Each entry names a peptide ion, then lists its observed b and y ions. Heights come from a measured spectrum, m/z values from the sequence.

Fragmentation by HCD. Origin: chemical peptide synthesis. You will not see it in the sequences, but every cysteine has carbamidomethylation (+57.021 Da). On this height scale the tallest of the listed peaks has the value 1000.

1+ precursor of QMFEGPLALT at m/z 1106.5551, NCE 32
[
m/z:260.1064, int:898, ann:b2
m/z:407.1747, int:841, ann:b3
m/z:514.3235, int:1000, ann:y5
m/z:536.2173, int:261, ann:b4
m/z:571.3450, int:391, ann:y6
m/z:593.2388, int:333, ann:b5
m/z:700.3876, int:217, ann:y7
m/z:803.3756, int:290, ann:b7
m/z:874.4128, int:623, ann:b8
]

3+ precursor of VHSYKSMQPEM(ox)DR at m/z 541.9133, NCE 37
[
m/z:175.1190, int:400, ann:y1
m/z:237.1346, int:829, ann:b2
m/z:290.1459, int:57, ann:y2
m/z:324.1666, int:143, ann:b3
m/z:332.1420, int:229, ann:y5++
m/z:437.1813, int:100, ann:y3
m/z:487.2299, int:71, ann:b4
m/z:566.2239, int:143, ann:y4
m/z:569.2550, int:86, ann:y9++
m/z:615.3250, int:14, ann:b5
m/z:650.7867, int:29, ann:y10++
m/z:663.2767, int:1000, ann:y5
m/z:694.3027, int:57, ann:y11++
m/z:702.3569, int:29, ann:b6
m/z:791.3352, int:114, ann:y6
m/z:922.3757, int:71, ann:y7
m/z:961.4560, int:29, ann:b8
m/z:1009.4077, int:200, ann:y8
m/z:1137.5027, int:29, ann:y9
]

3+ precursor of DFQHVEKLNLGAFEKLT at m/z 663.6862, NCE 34
[
m/z:120.0655, int:520, ann:y1
m/z:233.1496, int:920, ann:y2
m/z:263.1026, int:600, ann:b2
m/z:319.1814, int:40, ann:y5++
m/z:361.2445, int:550, ann:y3
m/z:383.2107, int:40, ann:y7++
m/z:391.1612, int:280, ann:b3
m/z:442.7167, int:70, ann:b7++
m/z:499.2587, int:280, ann:b8++
m/z:528.2201, int:1000, ann:b4
m/z:556.2802, int:330, ann:b9++
m/z:612.8222, int:200, ann:b10++
m/z:617.3637, int:50, ann:y11++
m/z:627.2885, int:810, ann:b5
m/z:637.3555, int:190, ann:y5
m/z:641.3329, int:120, ann:b11++
m/z:676.8515, int:290, ann:b12++
m/z:681.8850, int:30, ann:y12++
m/z:708.3926, int:110, ann:y6
m/z:731.4192, int:190, ann:y13++
m/z:750.3857, int:160, ann:b13++
m/z:756.3311, int:770, ann:b6
m/z:765.4141, int:360, ann:y7
m/z:799.9487, int:120, ann:y14++
m/z:814.9070, int:250, ann:b14++
m/z:878.4982, int:120, ann:y8
m/z:878.9545, int:90, ann:b15++
m/z:884.4261, int:220, ann:b7
m/z:992.5411, int:70, ann:y9
m/z:997.5101, int:130, ann:b8
m/z:1111.5531, int:100, ann:b9
m/z:1224.6372, int:30, ann:b10
m/z:1352.6957, int:30, ann:b12
]

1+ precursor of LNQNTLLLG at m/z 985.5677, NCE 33
[
m/z:228.1343, int:438, ann:b2
m/z:356.1928, int:753, ann:b3
m/z:470.2358, int:343, ann:b4
m/z:571.2834, int:904, ann:b5
m/z:684.3675, int:1000, ann:b6
m/z:797.4516, int:438, ann:b7
m/z:910.5356, int:68, ann:b8
]

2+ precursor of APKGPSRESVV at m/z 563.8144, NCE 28
[
m/z:118.0863, int:30, ann:y1
m/z:169.0972, int:190, ann:b2
m/z:217.1547, int:20, ann:y2
m/z:297.1921, int:210, ann:b3
m/z:354.2136, int:130, ann:b4
m/z:412.2247, int:10, ann:b8++
m/z:455.7407, int:60, ann:b9++
m/z:479.7694, int:800, ann:y9++
m/z:505.2749, int:430, ann:b10++
m/z:528.2958, int:800, ann:y10++
m/z:589.3304, int:20, ann:y5
m/z:676.3624, int:10, ann:y6
m/z:773.4152, int:290, ann:y7
m/z:823.4421, int:10, ann:b8
m/z:830.4366, int:1000, ann:y8
m/z:910.4741, int:20, ann:b9
m/z:958.5316, int:380, ann:y9
m/z:1009.5425, int:40, ann:b10
m/z:1055.5844, int:30, ann:y10
]

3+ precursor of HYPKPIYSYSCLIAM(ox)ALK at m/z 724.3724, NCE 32
[
m/z:147.1128, int:180, ann:y1
m/z:260.1969, int:70, ann:y2
m/z:301.1295, int:1000, ann:b2
m/z:312.1686, int:70, ann:b5++
m/z:331.2340, int:80, ann:y3
m/z:368.7107, int:110, ann:b6++
m/z:450.2423, int:70, ann:b7++
m/z:468.2563, int:20, ann:y8++
m/z:478.2694, int:100, ann:y4
m/z:493.7584, int:70, ann:b8++
m/z:526.2772, int:30, ann:b4
m/z:549.3065, int:330, ann:y5
m/z:575.2900, int:60, ann:b9++
m/z:618.8060, int:30, ann:b10++
m/z:662.3906, int:280, ann:y6
m/z:698.8214, int:30, ann:b11++
m/z:718.3516, int:70, ann:y12++
m/z:736.4141, int:70, ann:b6
m/z:755.3634, int:90, ann:b12++
m/z:775.4746, int:210, ann:y7
m/z:811.9054, int:20, ann:b13++
m/z:823.4200, int:100, ann:y14++
m/z:847.4240, int:30, ann:b14++
m/z:899.4774, int:80, ann:b7
m/z:935.5052, int:210, ann:y8
m/z:935.9939, int:110, ann:y16++
m/z:986.5094, int:70, ann:b8
m/z:1017.5256, int:60, ann:y17++
m/z:1022.5373, int:330, ann:y9
m/z:1149.5728, int:20, ann:b9
m/z:1185.6006, int:100, ann:y10
m/z:1272.6327, int:130, ann:y11
m/z:1435.6960, int:60, ann:y12
]

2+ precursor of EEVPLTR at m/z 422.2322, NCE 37
[
m/z:175.1190, int:210, ann:y1
m/z:243.6554, int:260, ann:y4++
m/z:259.0925, int:240, ann:b2
m/z:276.1666, int:170, ann:y2
m/z:389.2507, int:270, ann:y3
m/z:486.3035, int:1000, ann:y4
m/z:585.3719, int:140, ann:y5
m/z:714.4145, int:20, ann:y6
]

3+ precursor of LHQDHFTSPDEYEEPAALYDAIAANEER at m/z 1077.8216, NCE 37
[
m/z:175.1190, int:410, ann:y1
m/z:251.1503, int:400, ann:b2
m/z:304.1616, int:280, ann:y2
m/z:379.2088, int:130, ann:b3
m/z:433.2041, int:90, ann:y3
m/z:483.7250, int:60, ann:b8++
m/z:494.2358, int:130, ann:b4
m/z:547.2471, int:150, ann:y4
m/z:589.7649, int:210, ann:b10++
m/z:618.2842, int:340, ann:y5
m/z:631.2947, int:360, ann:b5
m/z:654.2862, int:420, ann:b11++
m/z:689.3213, int:600, ann:y6
m/z:735.8179, int:130, ann:b12++
m/z:778.3631, int:310, ann:b6
m/z:800.3392, int:170, ann:b13++
m/z:802.4053, int:360, ann:y7
m/z:864.8605, int:110, ann:b14++
m/z:873.4424, int:1000, ann:y8
m/z:879.4108, int:200, ann:b7
m/z:913.3868, int:40, ann:b15++
m/z:948.9054, int:40, ann:b16++
m/z:966.4428, int:260, ann:b8
m/z:988.4694, int:630, ann:y9
m/z:1133.5110, int:30, ann:y20++
m/z:1151.5327, int:810, ann:y10
m/z:1178.5225, int:170, ann:b10
m/z:1264.6168, int:390, ann:y11
m/z:1307.5651, int:160, ann:b11
m/z:1335.6539, int:260, ann:y12
m/z:1406.6910, int:100, ann:y13
m/z:1470.6284, int:50, ann:b12
m/z:1503.7438, int:420, ann:y14
m/z:1599.6710, int:60, ann:b13
m/z:1632.7864, int:30, ann:y15
m/z:1728.7136, int:80, ann:b14
m/z:1761.8290, int:20, ann:y16
]

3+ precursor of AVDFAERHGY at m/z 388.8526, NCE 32
[
m/z:171.1128, int:100, ann:b2
m/z:182.0812, int:120, ann:y1
m/z:239.1026, int:100, ann:y2
m/z:266.6350, int:10, ann:y4++
m/z:331.1562, int:20, ann:y5++
m/z:366.6748, int:120, ann:y6++
m/z:376.1616, int:140, ann:y3
m/z:440.2090, int:180, ann:y7++
m/z:497.7225, int:150, ann:y8++
m/z:532.2626, int:180, ann:y4
m/z:547.2567, int:20, ann:y9++
m/z:661.3052, int:360, ann:y5
m/z:732.3423, int:1000, ann:y6
m/z:879.4108, int:150, ann:y7
m/z:994.4377, int:110, ann:y8
]